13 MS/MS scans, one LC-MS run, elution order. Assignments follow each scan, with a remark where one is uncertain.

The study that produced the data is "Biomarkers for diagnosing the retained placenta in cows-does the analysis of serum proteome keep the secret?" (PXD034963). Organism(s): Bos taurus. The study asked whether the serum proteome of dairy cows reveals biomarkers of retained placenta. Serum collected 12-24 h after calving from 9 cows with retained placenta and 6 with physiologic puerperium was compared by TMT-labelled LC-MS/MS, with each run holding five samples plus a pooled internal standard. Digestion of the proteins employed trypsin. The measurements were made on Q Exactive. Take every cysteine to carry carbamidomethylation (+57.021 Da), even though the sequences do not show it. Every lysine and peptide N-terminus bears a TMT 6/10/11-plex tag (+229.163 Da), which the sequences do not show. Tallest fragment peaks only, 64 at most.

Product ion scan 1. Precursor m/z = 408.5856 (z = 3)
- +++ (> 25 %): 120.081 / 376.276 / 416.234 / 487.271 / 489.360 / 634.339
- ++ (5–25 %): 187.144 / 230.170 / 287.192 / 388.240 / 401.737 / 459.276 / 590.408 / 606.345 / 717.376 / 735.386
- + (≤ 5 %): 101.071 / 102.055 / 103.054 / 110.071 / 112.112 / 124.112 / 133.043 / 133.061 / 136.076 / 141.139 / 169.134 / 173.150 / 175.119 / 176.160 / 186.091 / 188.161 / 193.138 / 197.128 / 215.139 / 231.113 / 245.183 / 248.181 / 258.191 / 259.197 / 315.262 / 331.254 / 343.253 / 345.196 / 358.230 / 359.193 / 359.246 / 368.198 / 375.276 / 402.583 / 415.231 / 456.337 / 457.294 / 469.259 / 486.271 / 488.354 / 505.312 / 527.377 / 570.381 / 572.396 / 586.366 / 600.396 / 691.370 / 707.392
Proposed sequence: GEAFTLK 99%
Calculated monoisotopic mass: 1222.7327 Da; Order taken from the database: none
Peaks accounted for:
mz,ion
376.276,y_1
489.360,y_2
245.183,y_2²⁺
590.408,y_3
287.192,b_1
416.234,b_2
487.271,b_3
634.339,b_4
735.386,b_5
359.246,y_1-NH3
572.396,y_3-H2O
469.259,b_3-H2O
717.376,b_5-H2O
259.197,a_1
388.240,a_2
459.276,a_3
606.345,a_4
707.392,a_5
402.583,precursor-H2O³⁺
187.144,internal TL-CO
197.128,internal TL-H2O
215.139,internal TL
102.055,E immonium
120.081,F immonium
230.170,whole tag

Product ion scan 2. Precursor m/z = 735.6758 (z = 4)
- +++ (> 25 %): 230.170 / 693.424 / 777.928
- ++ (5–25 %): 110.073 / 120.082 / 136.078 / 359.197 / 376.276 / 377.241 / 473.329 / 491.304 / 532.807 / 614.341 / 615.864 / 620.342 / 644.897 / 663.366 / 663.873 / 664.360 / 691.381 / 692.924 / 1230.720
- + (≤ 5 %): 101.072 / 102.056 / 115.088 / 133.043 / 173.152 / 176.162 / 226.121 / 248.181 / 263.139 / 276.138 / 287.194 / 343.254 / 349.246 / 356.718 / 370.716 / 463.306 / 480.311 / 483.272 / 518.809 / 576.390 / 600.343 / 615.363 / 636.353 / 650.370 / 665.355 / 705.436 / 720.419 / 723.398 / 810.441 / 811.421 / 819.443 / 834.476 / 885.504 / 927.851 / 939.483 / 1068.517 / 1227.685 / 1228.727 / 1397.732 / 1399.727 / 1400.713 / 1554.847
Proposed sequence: GPAREPQVYVLDPPKEELSK 99%
Calculated monoisotopic mass: 2938.6736 Da; Order taken from the database: P2-E5, P6-Q7, P14-K15
Peaks accounted for:
mz,ion
376.276,y_1
463.306,y_2
576.390,y_3
705.436,y_4
834.476,y_5
644.897,y_7²⁺
693.424,y_8²⁺
287.194,b_1
370.716,b_5²⁺
483.272,b_7²⁺
532.807,b_8²⁺
614.341,b_9²⁺
663.873,b_10²⁺
720.419,b_11²⁺
1554.847,b_12
777.928,b_12²⁺
723.398,b_5-NH3
263.139,internal VY
101.072,Q immonium
102.056,E immonium
136.078,Y immonium
230.170,whole tag

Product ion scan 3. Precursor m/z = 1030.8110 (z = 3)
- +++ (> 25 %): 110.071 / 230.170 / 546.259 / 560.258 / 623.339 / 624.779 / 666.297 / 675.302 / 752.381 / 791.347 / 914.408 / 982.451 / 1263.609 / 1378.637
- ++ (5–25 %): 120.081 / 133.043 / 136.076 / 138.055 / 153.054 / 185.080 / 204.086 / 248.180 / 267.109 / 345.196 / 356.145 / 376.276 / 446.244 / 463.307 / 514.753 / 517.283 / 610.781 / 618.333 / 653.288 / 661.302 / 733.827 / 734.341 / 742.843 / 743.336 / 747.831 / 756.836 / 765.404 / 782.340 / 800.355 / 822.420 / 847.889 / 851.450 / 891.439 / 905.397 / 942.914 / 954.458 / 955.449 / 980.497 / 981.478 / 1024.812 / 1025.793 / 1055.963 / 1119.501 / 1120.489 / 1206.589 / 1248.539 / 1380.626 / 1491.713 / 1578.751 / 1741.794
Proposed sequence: DTATFGCHETYSLDGPEEVECSK 99%
Calculated monoisotopic mass: 3089.4000 Da; Order taken from the database: P16-E17
Peaks accounted for:
mz,ion
376.276,y_1
463.307,y_2
623.339,y_3
752.381,y_4
851.450,y_5
980.497,y_6
1206.589,y_8
1263.609,y_9
1378.637,y_10
1491.713,y_11
1578.751,y_12
345.196,b_1
446.244,b_2
517.283,b_3
618.333,b_4
765.404,b_5
822.420,b_6
982.451,b_7
1119.501,b_8
560.258,b_8²⁺
624.779,b_9²⁺
675.302,b_10²⁺
756.836,b_11²⁺
800.355,b_12²⁺
914.408,b_14²⁺
942.914,b_15²⁺
1055.963,b_17²⁺
1120.489,b_18²⁺
666.297,b_10-H2O²⁺
747.831,b_11-H2O²⁺
791.347,b_12-H2O²⁺
847.889,b_13-H2O²⁺
905.397,b_14-H2O²⁺
954.458,a_7
1024.812,precursor-H2O³⁺
267.109,internal HE
356.145,internal PEE
110.071,H immonium
120.081,F immonium
133.043,C(cam) immonium
136.076,Y immonium
230.170,whole tag

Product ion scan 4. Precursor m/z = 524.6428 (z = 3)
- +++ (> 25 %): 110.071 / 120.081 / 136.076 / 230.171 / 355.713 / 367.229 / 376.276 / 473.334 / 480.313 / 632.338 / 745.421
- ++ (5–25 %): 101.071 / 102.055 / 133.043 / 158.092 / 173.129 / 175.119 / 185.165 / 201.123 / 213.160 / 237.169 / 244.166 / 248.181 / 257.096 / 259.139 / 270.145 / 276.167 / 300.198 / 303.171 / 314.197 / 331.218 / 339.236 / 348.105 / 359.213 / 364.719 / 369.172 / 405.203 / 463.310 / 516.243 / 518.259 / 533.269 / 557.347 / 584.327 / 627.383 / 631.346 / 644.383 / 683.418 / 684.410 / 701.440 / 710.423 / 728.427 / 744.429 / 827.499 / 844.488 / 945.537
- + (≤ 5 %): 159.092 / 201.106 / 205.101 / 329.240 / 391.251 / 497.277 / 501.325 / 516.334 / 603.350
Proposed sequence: HLFTVLVQETR 99%
Calculated monoisotopic mass: 1570.9034 Da; Order taken from the database: Q8-E9
Peaks accounted for:
mz,ion
175.119,y_1
276.167,y_2
533.269,y_4
632.338,y_5
745.421,y_6
844.488,y_7
945.537,y_8
603.350,y_10²⁺
367.229,b_1
480.313,b_2
627.383,b_3
314.197,b_3²⁺
728.427,b_4
364.719,b_4²⁺
827.499,b_5
158.092,y_1-NH3
259.139,y_2-NH3
516.243,y_4-NH3
710.423,b_4-H2O
355.713,b_4-H2O²⁺
339.236,a_1
173.129,internal TV-CO
185.165,internal VL-CO
201.123,internal TV
213.160,internal VL
101.071,Q immonium
102.055,E immonium
110.071,H immonium
120.081,F immonium
230.171,whole tag

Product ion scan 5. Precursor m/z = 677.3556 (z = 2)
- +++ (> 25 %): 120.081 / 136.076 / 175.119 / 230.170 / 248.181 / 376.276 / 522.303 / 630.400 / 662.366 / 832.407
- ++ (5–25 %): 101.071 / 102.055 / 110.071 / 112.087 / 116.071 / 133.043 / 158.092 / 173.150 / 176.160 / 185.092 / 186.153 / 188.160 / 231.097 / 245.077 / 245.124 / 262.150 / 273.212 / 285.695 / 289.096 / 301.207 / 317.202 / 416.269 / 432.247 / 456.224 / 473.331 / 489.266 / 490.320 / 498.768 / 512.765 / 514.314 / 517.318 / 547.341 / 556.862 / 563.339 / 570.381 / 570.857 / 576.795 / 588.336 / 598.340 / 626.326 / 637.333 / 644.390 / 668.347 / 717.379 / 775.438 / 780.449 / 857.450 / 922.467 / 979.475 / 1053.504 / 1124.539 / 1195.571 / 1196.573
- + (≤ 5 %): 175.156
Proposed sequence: AMGVEDFISR 99%
Calculated monoisotopic mass: 1352.6961 Da; Order taken from the database: none
Peaks accounted for:
mz,ion
175.119,y_1
262.150,y_2
522.303,y_4
637.333,y_5
922.467,y_8
1053.504,y_9
301.207,b_1
432.247,b_2
489.266,b_3
588.336,b_4
717.379,b_5
832.407,b_6
979.475,b_7
158.092,y_1-NH3
245.124,y_2-NH3
273.212,a_1
668.347,precursor-H2O²⁺
102.055,E immonium
112.087,R-NH3 immonium
120.081,F immonium
230.170,whole tag

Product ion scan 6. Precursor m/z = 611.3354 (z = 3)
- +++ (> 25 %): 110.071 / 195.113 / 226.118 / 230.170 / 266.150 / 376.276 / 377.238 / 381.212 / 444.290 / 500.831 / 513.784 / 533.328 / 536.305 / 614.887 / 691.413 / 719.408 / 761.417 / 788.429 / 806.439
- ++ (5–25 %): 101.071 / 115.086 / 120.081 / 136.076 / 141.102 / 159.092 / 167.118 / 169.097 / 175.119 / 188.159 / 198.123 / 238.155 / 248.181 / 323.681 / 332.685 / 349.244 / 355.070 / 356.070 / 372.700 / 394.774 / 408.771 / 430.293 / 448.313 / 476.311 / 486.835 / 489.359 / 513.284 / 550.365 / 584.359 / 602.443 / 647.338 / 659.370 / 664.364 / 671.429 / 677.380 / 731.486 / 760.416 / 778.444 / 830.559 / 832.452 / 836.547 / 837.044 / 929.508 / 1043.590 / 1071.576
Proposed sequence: FVGWSPPAPQCK 99%
Calculated monoisotopic mass: 1830.9857 Da; Order taken from the database: none
Peaks accounted for:
mz,ion
376.276,y_1
536.305,y_2
664.364,y_3
332.685,y_3²⁺
761.417,y_4
381.212,y_4²⁺
832.452,y_5
929.508,y_6
513.784,y_7²⁺
377.238,b_1
476.311,b_2
533.328,b_3
719.408,b_4
806.439,b_5
1071.576,b_8
647.338,y_3-NH3
372.700,y_4-NH3²⁺
788.429,b_5-H2O
349.244,a_1
448.313,a_2
691.413,a_4
778.444,a_5
1043.590,a_8
141.102,internal PA-CO
167.118,internal PP-CO
169.097,internal PA
195.113,internal PP
198.123,internal PQ-CO
226.118,internal PQ
266.150,internal PPA
101.071,Q immonium
120.081,F immonium
159.092,W immonium
230.170,whole tag

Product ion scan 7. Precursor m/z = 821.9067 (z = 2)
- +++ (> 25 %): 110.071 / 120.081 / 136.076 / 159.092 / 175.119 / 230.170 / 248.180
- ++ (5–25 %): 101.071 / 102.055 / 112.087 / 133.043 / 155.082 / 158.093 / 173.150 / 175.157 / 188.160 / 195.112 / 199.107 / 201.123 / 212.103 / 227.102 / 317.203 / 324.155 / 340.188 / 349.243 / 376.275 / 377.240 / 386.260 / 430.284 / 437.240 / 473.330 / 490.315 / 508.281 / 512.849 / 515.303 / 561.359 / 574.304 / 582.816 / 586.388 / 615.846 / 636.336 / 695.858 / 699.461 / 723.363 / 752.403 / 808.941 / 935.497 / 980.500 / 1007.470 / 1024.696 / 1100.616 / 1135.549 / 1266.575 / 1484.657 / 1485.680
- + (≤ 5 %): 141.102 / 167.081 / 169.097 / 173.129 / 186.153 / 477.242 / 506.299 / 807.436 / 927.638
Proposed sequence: FMQSVTGWNMGR 99%
Calculated monoisotopic mass: 1641.7959 Da; Order taken from the database: V5-G7, W8-G11
Peaks accounted for:
mz,ion
175.119,y_1
1007.470,y_9
1135.549,y_10
1266.575,y_11
377.240,b_1
508.281,b_2
636.336,b_3
723.363,b_4
980.500,b_7
158.093,y_1-NH3
349.243,a_1
101.071,Q immonium
112.087,R-NH3 immonium
120.081,F immonium
159.092,W immonium
230.170,whole tag

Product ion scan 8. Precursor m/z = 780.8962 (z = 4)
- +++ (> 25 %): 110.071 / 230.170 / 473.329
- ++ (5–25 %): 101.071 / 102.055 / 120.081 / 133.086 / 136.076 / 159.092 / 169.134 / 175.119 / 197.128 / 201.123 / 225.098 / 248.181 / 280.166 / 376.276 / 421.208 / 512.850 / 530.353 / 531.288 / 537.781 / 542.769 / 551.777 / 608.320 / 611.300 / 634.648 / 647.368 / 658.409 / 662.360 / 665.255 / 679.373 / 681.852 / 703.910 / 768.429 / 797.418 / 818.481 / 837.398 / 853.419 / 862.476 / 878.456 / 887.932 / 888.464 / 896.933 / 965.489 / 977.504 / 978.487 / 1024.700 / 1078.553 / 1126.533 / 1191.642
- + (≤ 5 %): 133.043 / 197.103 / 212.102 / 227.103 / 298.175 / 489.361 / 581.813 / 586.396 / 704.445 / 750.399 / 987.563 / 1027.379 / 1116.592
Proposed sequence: SFSQAQSHIFVEDSHITDSLTWLSR 99%
Calculated monoisotopic mass: 3119.5515 Da; Order taken from the database: S1-A5, V11-D13, S19-L20, T21-S24
Peaks accounted for:
mz,ion
175.119,y_1
662.360,y_5
862.476,y_7
977.504,y_8
1078.553,y_9
1191.642,y_10
750.399,b_5
878.456,b_6
965.489,b_7
551.777,b_8²⁺
608.320,b_9²⁺
681.852,b_10²⁺
853.419,b_13²⁺
896.933,b_14²⁺
542.769,b_8-H2O²⁺
887.932,b_14-H2O²⁺
197.103,internal SH-CO
201.123,internal SL
225.098,internal SH
101.071,Q immonium
102.055,E immonium
110.071,H immonium
120.081,F immonium
159.092,W immonium
230.170,whole tag

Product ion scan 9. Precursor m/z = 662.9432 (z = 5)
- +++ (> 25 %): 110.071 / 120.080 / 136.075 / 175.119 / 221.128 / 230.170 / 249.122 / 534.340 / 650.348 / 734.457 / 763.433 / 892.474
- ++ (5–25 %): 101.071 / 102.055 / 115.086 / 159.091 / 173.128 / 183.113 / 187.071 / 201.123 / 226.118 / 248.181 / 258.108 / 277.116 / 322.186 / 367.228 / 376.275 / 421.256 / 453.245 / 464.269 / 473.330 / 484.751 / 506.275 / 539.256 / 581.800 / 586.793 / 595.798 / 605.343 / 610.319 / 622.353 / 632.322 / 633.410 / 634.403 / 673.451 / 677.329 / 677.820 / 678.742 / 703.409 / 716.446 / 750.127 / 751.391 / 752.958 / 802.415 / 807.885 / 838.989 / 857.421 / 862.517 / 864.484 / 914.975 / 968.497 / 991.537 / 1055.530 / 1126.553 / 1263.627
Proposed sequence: FSWIEVTFENPQVQIHASPEHVVMTR 99%
Calculated monoisotopic mass: 3309.6808 Da; Order taken from the database: F1-S2, T7-N10, P11-Q12, V13-I15, H16-A17, P19-H21, V23-T25
Peaks accounted for:
mz,ion
175.119,y_1
506.275,y_4
605.343,y_5
968.497,y_8
484.751,y_8²⁺
1055.530,y_9
1263.627,y_11
802.415,y_14²⁺
914.975,y_16²⁺
610.319,y_16³⁺
464.269,b_2
650.348,b_3
763.433,b_4
892.474,b_5
991.537,b_6
622.353,a_3
864.484,a_5
173.128,internal VT-CO
183.113,internal VT-H2O
201.123,internal VT
221.128,internal TF-CO
226.118,internal PQ
249.122,internal TF
277.116,internal FE
322.186,internal IHA
453.245,internal PQVQ
101.071,Q immonium
102.055,E immonium
110.071,H immonium
120.080,F immonium
159.091,W immonium
230.170,whole tag

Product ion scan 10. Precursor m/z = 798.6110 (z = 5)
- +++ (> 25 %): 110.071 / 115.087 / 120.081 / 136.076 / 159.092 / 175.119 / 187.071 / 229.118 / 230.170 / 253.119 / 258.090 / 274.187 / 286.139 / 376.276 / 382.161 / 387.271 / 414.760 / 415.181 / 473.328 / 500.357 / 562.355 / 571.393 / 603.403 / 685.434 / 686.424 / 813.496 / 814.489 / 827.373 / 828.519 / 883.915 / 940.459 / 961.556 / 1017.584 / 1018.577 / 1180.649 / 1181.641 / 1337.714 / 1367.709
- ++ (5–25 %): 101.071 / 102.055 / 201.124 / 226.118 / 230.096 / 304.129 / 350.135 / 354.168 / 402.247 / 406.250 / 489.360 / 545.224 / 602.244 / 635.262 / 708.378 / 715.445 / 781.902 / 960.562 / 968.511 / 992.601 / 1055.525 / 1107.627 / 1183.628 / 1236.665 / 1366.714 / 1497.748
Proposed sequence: VTYDVNRDDACDLLVANNYFAHFFAPQNLK 90%
Calculated monoisotopic mass: 3987.9984 Da; Order taken from the database: V1-D4, V5-D12, V15-A25, P26-Q27
Peaks accounted for:
mz,ion
376.276,y_1
489.360,y_2
603.403,y_3
828.519,y_5
414.760,y_5²⁺
708.378,b_4
827.373,b_12²⁺
883.915,b_13²⁺
940.459,b_14²⁺
406.250,y_5-NH3²⁺
101.071,Q immonium
110.071,H immonium
120.081,F immonium
136.076,Y immonium
230.170,whole tag

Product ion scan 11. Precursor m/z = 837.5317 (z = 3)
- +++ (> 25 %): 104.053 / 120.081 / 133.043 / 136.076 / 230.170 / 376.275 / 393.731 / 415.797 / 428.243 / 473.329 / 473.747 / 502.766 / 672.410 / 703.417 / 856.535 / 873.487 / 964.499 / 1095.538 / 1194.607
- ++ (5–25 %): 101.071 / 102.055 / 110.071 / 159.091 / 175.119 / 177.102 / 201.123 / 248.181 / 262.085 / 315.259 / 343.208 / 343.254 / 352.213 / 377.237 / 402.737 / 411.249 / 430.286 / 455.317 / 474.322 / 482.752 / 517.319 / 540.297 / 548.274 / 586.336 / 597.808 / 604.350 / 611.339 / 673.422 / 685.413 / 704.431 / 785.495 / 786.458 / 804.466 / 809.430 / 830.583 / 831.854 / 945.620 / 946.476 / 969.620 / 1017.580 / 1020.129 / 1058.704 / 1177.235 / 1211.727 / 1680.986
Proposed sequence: LSLEIALLELQIDKPK 99%
Calculated monoisotopic mass: 2509.5703 Da; Order taken from the database: L3-E4, L8-E9, L10-Q11
Peaks accounted for:
mz,ion
376.275,y_1
473.329,y_2
830.583,y_3
415.797,y_3²⁺
945.620,y_4
1058.704,y_5
343.254,b_1
430.286,b_2
672.410,b_4
785.495,b_5
856.535,b_6
969.620,b_7
1211.727,b_9
1680.986,b_13
455.317,y_2-H2O
315.259,a_1
831.854,precursor-NH3³⁺
101.071,Q immonium
102.055,E immonium
230.170,whole tag

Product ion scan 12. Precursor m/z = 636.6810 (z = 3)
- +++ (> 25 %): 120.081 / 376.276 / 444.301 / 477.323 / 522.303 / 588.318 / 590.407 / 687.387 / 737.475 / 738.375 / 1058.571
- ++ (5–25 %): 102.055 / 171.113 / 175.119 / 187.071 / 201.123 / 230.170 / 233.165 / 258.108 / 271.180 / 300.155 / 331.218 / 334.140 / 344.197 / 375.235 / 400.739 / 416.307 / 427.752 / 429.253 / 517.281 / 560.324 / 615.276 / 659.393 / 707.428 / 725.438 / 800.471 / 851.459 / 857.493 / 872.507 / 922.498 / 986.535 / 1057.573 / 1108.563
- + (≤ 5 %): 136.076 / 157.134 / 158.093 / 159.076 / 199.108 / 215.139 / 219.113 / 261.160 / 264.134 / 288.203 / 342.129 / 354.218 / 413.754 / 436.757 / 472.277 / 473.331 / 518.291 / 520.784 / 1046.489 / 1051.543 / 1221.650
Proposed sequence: SAEAVLGEALTDFSLR 99%
Calculated monoisotopic mass: 1907.0203 Da; Order taken from the database: S1-E3, T11-D12
Peaks accounted for:
mz,ion
175.119,y_1
288.203,y_2
375.235,y_3
522.303,y_4
738.375,y_6
851.459,y_7
922.498,y_8
1051.543,y_9
1108.563,y_10
1221.650,y_11
517.281,b_3
588.318,b_4
687.387,b_5
800.471,b_6
857.493,b_7
986.535,b_8
1057.573,b_9
158.093,y_1-NH3
560.324,a_4
659.393,a_5
159.076,internal GE-CO
171.113,internal AV
187.071,internal GE
201.123,internal SL
215.139,internal LT
258.108,internal GEA
300.155,internal EAV
102.055,E immonium
120.081,F immonium
230.170,whole tag

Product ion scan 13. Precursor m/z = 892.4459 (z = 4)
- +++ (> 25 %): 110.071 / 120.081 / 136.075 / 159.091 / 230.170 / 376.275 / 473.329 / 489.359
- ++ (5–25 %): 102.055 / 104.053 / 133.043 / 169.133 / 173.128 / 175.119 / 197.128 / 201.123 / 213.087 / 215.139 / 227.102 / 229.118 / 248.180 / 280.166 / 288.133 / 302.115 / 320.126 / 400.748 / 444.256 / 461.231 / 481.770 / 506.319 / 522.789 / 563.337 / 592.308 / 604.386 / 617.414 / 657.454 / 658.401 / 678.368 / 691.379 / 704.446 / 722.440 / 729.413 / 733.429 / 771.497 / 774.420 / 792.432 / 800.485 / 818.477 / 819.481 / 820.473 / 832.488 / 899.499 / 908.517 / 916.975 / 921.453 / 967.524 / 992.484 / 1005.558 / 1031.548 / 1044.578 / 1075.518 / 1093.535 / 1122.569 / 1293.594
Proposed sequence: YLGDQDATMSILDISMM(ox)TGFSPDVEDLK 40%; or YLGDQDATMSILDISM(ox)MTGFSPDVEDLK 40%; or YLGDQDATM(ox)SILDISMMTGFSPDVEDLK 5%
Localization is not certain.
Peaks accounted for (first sequence):
mz,ion
376.275,y_1
489.359,y_2
604.386,y_3
733.429,y_4
832.488,y_5
1044.578,y_7
522.789,y_7²⁺
506.319,b_2
563.337,b_3
678.368,b_4
921.453,b_6
992.484,b_7
1093.535,b_8
1075.518,b_8-H2O
1293.594,b_10-H2O
302.115,internal TMS-H2O
320.126,internal TMS
102.055,E immonium
104.053,M immonium
120.081,F immonium
136.075,Y immonium
230.170,whole tag